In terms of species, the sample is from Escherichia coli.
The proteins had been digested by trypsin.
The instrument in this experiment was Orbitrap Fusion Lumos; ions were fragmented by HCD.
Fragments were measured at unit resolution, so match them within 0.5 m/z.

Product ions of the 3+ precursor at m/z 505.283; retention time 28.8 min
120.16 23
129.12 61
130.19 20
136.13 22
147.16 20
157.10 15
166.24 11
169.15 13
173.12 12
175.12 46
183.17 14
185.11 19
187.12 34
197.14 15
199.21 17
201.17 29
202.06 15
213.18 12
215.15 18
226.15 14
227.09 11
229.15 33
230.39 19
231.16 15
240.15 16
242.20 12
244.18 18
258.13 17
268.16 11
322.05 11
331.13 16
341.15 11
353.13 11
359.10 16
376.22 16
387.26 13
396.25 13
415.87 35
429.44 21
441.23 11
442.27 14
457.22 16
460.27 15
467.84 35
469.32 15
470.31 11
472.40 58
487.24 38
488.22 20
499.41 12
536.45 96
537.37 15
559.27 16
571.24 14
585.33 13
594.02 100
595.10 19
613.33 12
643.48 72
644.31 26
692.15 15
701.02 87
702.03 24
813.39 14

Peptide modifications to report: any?
Nope.

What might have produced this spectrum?
LDVDKLGALEERR (confident, 99%)

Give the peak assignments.
y1 (175.12); y2 (331.13); y3 (460.27); y6++ (387.26); y7++ (415.87); y8++ (472.40); y9++ (536.45); y10++ (594.02); y11++ (643.48); y12++ (701.02); y12+++ (467.84); b2 (229.15); y3-H2O (442.27); a2 (201.17); b5 or y4-H2O (571.24); prec-H2O+++ (499.41)

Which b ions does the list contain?
b2.

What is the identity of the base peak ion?
m/z 594.02 is assigned as y10++, that is, the last 10 residues (DKLGALEERR), charge 2+.

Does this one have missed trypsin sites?
The number of missed sites is 2: after K5 and R12.

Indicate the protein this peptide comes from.
Serine--tRNA ligase (serS, P0A8L3), residues 25 to 37.